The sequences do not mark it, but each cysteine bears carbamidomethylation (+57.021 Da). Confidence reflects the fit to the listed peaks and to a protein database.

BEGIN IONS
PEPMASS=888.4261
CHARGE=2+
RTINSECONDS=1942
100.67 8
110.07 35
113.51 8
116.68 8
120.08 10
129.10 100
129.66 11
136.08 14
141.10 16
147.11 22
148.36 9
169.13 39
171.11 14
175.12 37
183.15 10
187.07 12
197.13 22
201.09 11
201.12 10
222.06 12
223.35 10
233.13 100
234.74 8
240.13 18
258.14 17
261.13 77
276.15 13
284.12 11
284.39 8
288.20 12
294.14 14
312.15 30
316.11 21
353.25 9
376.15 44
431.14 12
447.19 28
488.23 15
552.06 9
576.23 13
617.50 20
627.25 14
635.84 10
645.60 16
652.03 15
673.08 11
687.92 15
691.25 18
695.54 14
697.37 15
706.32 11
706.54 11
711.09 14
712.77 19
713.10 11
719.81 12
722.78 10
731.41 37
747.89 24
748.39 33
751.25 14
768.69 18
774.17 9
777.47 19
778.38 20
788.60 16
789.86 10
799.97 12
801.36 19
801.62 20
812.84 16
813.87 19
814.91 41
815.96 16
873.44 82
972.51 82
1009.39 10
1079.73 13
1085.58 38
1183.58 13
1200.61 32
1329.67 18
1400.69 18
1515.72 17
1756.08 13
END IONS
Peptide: M(ox)LDAEDIVGTARPDEK
Certainty: confident
Mods: oxidation on M1 | Formula: C73H122N20O29S | Precursor mass error: -1.7 ppm | Matched intensity: 48% | Bonds covered: 11 of 15 | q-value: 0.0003 | Precursor neutral mass: 1774.838 Da
Ion assignments: 129.10 (y1-H2O), 147.11 (y1), 197.13 (b2-CH4SO), 233.13 (a2), 258.14 (y2-H2O), 261.13 (b2), 276.15 (y2), 312.15 (b3-CH4SO), 316.11 (int. DAE), 376.15 (b3), 431.14 (int. DAED), 447.19 (b4), 488.23 (y4), 576.23 (b5), 691.25 (b6), 697.37 (y6-H2O), 814.91 (y15^2), 873.44 (y8), 972.51 (y9), 1085.58 (y10), 1183.58 (y11-NH3), 1200.61 (y11), 1400.69 (y13), 1515.72 (y14)

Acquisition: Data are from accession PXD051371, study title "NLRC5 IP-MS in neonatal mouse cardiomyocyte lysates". Sample from Mus musculus. The enzyme used for digestion was trypsin. Fragmentation: HCD; instrument: Q Exactive HF.